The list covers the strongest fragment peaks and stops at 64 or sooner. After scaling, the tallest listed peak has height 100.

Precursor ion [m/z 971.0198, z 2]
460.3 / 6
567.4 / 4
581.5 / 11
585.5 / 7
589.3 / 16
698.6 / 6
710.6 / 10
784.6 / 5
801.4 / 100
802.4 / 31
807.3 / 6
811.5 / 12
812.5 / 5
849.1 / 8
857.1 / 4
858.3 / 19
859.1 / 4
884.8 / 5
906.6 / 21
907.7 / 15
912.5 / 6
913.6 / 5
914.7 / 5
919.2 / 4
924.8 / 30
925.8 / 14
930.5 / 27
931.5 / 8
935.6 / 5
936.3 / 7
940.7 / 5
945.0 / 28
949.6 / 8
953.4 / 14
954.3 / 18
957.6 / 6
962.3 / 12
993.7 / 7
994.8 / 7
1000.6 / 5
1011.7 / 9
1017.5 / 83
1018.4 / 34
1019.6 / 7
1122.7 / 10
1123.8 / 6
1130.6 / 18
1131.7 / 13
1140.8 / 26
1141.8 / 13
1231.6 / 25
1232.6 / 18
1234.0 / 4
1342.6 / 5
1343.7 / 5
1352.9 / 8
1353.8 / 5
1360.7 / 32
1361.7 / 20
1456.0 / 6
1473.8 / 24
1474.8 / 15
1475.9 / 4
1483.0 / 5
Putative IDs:
- LIIKLETISEPDENGNR 99%
Modifications: none
Formula: C83H141N23O30
Calculated monoisotopic mass: 1940.0215 Da
Precursor mass error: +1.8 ppm
Explained intensity: 73%
Bonds covered: 11 of 16
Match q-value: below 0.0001
Organism: Staphylococcus aureus
Neutral mass: 1940.025 Da
Order taken from the database: I3-K4, P11-D12, N14-R17
Interpreted peaks:
460.3 / 6 = y4
567.4 / 4 = unassigned
581.5 / 11 = b5
585.5 / 7 = unassigned
589.3 / 16 = y5
698.6 / 6 = unassigned
710.6 / 10 = b6
784.6 / 5 = unassigned
801.4 / 100 = y7
802.4 / 31 = y7 M+1
807.3 / 6 = unassigned
811.5 / 12 = unassigned
812.5 / 5 = unassigned
849.1 / 8 = y15-H2O 2+
857.1 / 4 = unassigned
858.3 / 19 = y15 2+
859.1 / 4 = unassigned
884.8 / 5 = unassigned
906.6 / 21 = unassigned
907.7 / 15 = unassigned
912.5 / 6 = y8-H2O
913.6 / 5 = unassigned
914.7 / 5 = y16 2+
919.2 / 4 = unassigned
924.8 / 30 = b8
925.8 / 14 = b8 M+1
930.5 / 27 = y8
931.5 / 8 = y8 M+1
935.6 / 5 = unassigned
936.3 / 7 = unassigned
940.7 / 5 = unassigned
945.0 / 28 = unassigned
949.6 / 8 = unassigned
953.4 / 14 = unassigned
954.3 / 18 = unassigned
957.6 / 6 = unassigned
962.3 / 12 = prec-H2O 2+
993.7 / 7 = b9-H2O
994.8 / 7 = unassigned
1000.6 / 5 = unassigned
1011.7 / 9 = b9
1017.5 / 83 = y9
1018.4 / 34 = y9 M+1
1019.6 / 7 = unassigned
1122.7 / 10 = b10-H2O
1123.8 / 6 = unassigned
1130.6 / 18 = y10
1131.7 / 13 = y10 M+1
1140.8 / 26 = b10
1141.8 / 13 = b10 M+1
1231.6 / 25 = y11
1232.6 / 18 = y11 M+1
1234.0 / 4 = unassigned
1342.6 / 5 = y12-H2O
1343.7 / 5 = unassigned
1352.9 / 8 = b12
1353.8 / 5 = b12 M+1
1360.7 / 32 = y12
1361.7 / 20 = y12 M+1
1456.0 / 6 = unassigned
1473.8 / 24 = y13
1474.8 / 15 = y13 M+1
1475.9 / 4 = unassigned
1483.0 / 5 = unassigned

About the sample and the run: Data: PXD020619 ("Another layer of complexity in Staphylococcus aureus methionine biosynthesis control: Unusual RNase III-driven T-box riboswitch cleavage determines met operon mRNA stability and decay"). Biological source: Staphylococcus aureus subsp. aureus str. Newman. Experimental condition: strain: Newman; material: cells; medium: chemically defined medium without methionine; treatment: methionine addition after methionine deprivation; dose: 10 mM methionine; time: 60 min after methionine addition; method: Orbitrap Elite, label-free. Peptides were produced with trypsin as the protease. Fragmentation type: CID. The fragment scans are low resolution (about ±0.5 m/z).